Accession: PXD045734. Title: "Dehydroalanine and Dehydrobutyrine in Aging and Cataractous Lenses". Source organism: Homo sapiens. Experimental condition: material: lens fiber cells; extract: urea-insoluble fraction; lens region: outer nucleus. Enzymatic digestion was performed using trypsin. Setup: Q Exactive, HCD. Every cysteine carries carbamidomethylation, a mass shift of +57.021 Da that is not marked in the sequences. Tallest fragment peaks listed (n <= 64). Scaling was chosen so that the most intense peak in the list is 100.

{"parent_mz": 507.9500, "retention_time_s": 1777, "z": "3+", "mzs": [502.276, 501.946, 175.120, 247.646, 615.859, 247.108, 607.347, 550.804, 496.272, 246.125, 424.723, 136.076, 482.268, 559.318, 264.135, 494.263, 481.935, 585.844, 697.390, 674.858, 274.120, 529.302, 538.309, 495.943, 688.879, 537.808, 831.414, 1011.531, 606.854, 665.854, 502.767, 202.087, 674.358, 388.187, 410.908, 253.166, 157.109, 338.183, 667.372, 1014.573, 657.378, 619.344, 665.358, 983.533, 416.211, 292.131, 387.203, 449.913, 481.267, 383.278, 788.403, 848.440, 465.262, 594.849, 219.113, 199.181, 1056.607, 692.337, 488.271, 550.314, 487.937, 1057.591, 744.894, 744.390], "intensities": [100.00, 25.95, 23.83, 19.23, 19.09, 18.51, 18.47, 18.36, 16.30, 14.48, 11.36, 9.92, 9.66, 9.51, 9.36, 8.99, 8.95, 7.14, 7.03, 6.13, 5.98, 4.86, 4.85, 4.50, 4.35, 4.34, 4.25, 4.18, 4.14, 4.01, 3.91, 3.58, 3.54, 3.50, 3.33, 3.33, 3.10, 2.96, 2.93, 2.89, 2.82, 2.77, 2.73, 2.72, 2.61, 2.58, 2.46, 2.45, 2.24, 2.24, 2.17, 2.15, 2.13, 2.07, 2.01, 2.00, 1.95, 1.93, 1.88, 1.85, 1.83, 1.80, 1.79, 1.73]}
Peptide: QYLLRPQEYRR
Conf.: 99%
Not ruled out: none close
Chemical formula: C68H108N22O18
Theoretical neutral mass: 1520.8212 Da
Error: +4.6 ppm
Matched intensity: 69%
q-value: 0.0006
Protein's organism: Homo sapiens
Observed mass: 1520.828 Da
Order taken from the database: L4-R5, P6-E8, Y9-R10
Peak assignments: 502.276: precursor-NH3+++, 501.946: precursor-H2O+++, 175.120: y1, 247.646: y3++, 615.859: y9++, 607.347: y9-NH3++, 550.804: y8-NH3++, 424.723: y6++, 136.076: immonium Y, 559.318: y8++, 264.135: a2, 494.263: y7-NH3++, 697.390: y10++, 274.120: b2-H2O, 688.879: y10-NH3++, 831.414: y6-NH3, 1011.531: b8-NH3, 606.854: y9-H2O++, 665.854: b10-NH3++, 674.358: b10++, 388.187: b3-NH3, 410.908: y9+++, 157.109: y1-H2O, 657.378: b5-NH3, 665.358: b10-H2O++, 416.211: y6-NH3++, 292.131: b2, 387.203: b3-H2O, 383.278: internal-LLR, 848.440: y6, 465.262: y10+++, 550.314: y8-H2O++